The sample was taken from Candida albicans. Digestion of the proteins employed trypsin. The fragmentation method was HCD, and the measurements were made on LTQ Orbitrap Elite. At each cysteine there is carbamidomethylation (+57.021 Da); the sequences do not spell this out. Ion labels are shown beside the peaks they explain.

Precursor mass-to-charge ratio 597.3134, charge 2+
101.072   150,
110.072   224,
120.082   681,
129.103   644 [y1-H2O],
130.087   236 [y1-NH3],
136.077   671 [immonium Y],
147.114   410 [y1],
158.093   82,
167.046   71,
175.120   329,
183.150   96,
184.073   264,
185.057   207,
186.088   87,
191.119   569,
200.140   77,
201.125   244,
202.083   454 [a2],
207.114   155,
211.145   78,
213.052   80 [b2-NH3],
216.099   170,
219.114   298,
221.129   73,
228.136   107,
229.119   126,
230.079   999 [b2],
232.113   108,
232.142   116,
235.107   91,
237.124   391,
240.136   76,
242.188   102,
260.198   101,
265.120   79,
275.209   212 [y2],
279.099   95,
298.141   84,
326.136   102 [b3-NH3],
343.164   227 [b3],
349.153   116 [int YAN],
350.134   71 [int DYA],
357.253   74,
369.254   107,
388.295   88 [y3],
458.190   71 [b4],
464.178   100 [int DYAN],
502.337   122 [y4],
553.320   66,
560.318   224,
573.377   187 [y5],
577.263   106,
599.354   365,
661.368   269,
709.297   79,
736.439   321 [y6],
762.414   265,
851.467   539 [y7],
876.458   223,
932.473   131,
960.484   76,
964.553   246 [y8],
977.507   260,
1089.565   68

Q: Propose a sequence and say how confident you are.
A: NDLDYANLKK
Confidence: 0.99
Other candidates: none